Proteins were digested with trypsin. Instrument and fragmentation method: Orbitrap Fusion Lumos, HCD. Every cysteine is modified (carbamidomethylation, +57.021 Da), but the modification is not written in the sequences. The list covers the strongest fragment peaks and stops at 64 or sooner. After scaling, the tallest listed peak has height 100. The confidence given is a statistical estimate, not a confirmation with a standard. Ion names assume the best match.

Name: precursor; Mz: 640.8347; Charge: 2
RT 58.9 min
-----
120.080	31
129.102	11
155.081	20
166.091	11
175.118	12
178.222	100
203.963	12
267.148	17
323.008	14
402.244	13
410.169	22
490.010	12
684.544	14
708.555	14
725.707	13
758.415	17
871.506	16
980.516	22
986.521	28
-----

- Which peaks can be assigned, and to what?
  m/z 175.12: y1
m/z 402.24: y4
m/z 758.42: y7
m/z 986.52: y9
m/z 410.17: b3
m/z 267.15: a2
m/z 120.08: F immonium

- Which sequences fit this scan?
  FFDINELGGLR
Estimated confidence: 99%
Other contenders: none found

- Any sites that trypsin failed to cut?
  No site was missed.